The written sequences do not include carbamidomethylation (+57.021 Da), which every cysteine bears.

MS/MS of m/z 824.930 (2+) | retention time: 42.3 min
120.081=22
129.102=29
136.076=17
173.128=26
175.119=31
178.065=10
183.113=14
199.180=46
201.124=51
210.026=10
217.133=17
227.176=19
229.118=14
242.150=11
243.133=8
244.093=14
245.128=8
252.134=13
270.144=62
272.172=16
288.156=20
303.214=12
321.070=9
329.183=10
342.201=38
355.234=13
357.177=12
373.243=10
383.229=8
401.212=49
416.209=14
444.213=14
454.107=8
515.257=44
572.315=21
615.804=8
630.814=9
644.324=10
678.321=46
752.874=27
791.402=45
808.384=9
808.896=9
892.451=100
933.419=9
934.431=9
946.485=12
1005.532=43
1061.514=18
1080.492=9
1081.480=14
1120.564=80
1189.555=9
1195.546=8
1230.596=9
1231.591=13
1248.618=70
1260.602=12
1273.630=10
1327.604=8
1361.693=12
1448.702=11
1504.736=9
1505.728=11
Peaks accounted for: y1 +R at 175.119, y3 +PE at 401.212, y4 +N at 515.257, y5 +Y at 678.321, y6 +L at 791.402, y7 +T at 892.451, y8 +L at 1005.532, y9 +D at 1120.564, y10 +Q at 1248.618, y11 +L at 1361.693, b2 +IS at 201.124, b3 +S at 288.156, b6 +LQD at 644.324, y10-H2O at 1230.596, y10-NH3 at 1231.591, y10-H2O++ at 615.804, b2-H2O at 183.113, b3-H2O at 270.144, b4-H2O at 383.229, a2 at 173.128, internal-DL at 229.118, internal-LQ at 242.150, internal-QD at 244.093, internal-SLQ at 329.183, internal-LQD at 357.177, imm(Y) at 136.076
Likeliest peptide: ISSLQDLTLYNPER 0.99
Calculated monoisotopic mass: 1647.8468 Da
Share of listed intensity explained: 60%
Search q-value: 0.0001
Source protein: Insulin-like growth factor 2 mRNA-binding protein 1 (IGF2BP1, Q9NZI8)
Location: 312-325
Observed mass: 1647.845 Da
Residues the ladder does not order: I1-S2, P12-E13

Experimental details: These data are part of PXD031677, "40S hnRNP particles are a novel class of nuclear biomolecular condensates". The sample analysed here came from Homo sapiens. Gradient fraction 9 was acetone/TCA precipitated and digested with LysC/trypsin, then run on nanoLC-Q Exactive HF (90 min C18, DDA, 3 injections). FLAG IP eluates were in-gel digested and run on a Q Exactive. Proteins were digested with trypsin.